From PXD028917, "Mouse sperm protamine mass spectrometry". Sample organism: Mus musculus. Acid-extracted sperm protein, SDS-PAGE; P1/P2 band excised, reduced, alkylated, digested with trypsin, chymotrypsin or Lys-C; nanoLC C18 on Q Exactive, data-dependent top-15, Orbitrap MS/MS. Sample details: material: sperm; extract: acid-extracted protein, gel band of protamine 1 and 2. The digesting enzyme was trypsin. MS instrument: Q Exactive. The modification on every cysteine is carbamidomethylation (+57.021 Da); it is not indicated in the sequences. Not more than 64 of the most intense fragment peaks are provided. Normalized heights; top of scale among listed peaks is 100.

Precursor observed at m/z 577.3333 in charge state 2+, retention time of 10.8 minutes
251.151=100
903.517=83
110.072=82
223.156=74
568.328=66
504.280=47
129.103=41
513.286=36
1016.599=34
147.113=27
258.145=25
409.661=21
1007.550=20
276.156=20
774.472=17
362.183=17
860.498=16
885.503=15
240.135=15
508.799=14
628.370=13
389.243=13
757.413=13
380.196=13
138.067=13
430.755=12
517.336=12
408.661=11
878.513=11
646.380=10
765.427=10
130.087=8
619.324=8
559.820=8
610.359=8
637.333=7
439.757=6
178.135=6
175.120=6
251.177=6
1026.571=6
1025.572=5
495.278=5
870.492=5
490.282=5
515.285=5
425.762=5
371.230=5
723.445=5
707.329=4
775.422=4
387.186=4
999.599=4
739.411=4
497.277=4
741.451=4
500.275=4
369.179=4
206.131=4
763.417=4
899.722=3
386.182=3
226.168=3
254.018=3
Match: HLEKEKLEK - 99%
Molecular formula: C51H88N14O16
Calculated monoisotopic mass: 1152.6503 Da
Bonds covered: 8 of 8
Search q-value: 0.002
Source protein: Isoaspartyl peptidase/L-asparaginase (Asrgl1, Q8C0M9)
Residues: 164-172
Organism: Mus musculus
Neutral mass: 1152.652 Da
Order taken from the database: none
Peak assignments: H immonium (110.072), y1-H2O (129.103), y1-NH3 (130.087), y1 (147.113), a2 (223.156), b2 (251.151), y2-H2O (258.145), y2 (276.156), b3-H2O (362.183), internal-EKE-H2O (369.179), y3-H2O (371.230), b3 (380.196), internal-EKE (387.186), y3 (389.243), b7-H2O++ (430.755), b7++ (439.757), b4-H2O (490.282), b8-H2O++ (495.278), internal-LEKE (500.275), b8++ (504.280), y8++ (508.799), internal-EKEK (515.285), y4 (517.336), precursor-H2O++ (568.328), b5-H2O (619.324), y5-H2O (628.370), b5 (637.333), y5 (646.380), b6 (765.427), y6 (774.472), b7-H2O (860.498), b7 (878.513), y7-H2O (885.503), y7 (903.517), b8 (1007.550), y8 (1016.599)